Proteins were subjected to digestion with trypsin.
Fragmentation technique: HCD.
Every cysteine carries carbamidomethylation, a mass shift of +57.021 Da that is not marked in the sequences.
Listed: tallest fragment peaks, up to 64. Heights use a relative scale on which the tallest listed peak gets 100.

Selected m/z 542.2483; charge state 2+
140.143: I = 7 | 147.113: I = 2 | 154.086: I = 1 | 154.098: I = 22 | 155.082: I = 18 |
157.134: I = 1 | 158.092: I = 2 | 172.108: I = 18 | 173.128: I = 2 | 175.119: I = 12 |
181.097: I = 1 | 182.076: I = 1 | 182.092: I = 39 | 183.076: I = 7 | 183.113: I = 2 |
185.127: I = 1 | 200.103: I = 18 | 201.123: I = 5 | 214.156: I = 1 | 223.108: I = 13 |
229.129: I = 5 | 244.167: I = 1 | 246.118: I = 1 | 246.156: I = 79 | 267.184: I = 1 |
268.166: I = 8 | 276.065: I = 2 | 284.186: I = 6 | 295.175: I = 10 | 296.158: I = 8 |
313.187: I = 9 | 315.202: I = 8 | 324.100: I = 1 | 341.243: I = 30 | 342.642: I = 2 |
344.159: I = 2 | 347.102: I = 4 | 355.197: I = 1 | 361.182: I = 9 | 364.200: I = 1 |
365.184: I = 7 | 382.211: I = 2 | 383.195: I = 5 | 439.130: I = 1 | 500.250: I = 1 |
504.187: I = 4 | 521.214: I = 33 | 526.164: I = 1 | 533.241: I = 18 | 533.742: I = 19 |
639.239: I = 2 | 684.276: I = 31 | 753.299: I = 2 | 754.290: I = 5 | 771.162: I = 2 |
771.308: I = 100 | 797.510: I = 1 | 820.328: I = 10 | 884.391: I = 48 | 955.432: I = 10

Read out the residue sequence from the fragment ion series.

The precursor at m/z 542.2483, charge 2+, has a neutral mass of 1082.482 Da.

From a start of water plus a proton (19.018), the y ions read from the C-terminal end:
y1 175.119: +156.101 = R
y2 246.156: +71.037 = A
y3 361.182: +115.026 = D
y4 521.214: +160.032 = C(+57.02)
y5 684.276: +163.062 = Y
y6 771.308: +87.032 = S
y7 884.391: +113.083 = L/I
y8 955.432: +71.041 = A
How far from the last y ion to MH+? 128.06 = Q

b ions in order from the N-terminus, measured from a proton (1.007):
b2 200.103: +199.096 = a mass that would fit A + Q
b3 313.187: +113.084 = L/I

Matched to QAISYCDAR, 1082.481 Da calc. The ladders do not distinguish L from I.

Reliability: high
Assignments: 157.134 = internal AI-CO, 158.092 = y1-NH3, 172.108 = a2, 173.128 = internal IS-CO, 175.119 = y1, 182.092 = b2-H2O, 183.076 = b2-NH3, 183.113 = internal IS-H2O, 185.127 = internal AI, 200.103 = b2, 201.123 = internal IS, 229.129 = y2-NH3, 246.156 = y2, 276.065 = internal CD, 295.175 = b3-H2O, 296.158 = b3-NH3, 313.187 = b3, 324.100 = internal YC, 342.642 = y5++, 344.159 = y3-NH3, 347.102 = internal CDA, 361.182 = y3, 382.211 = b4-H2O, 383.195 = b4-NH3, 439.130 = internal YCD, 504.187 = y4-NH3, 521.214 = y4, 526.164 = internal SYCD, 533.241 = prec-H2O++, 533.742 = prec-H2O++ isotope, 684.276 = y5, 753.299 = y6-H2O, 771.308 = y6, 820.328 = b7-H2O, 884.391 = y7, 955.432 = y8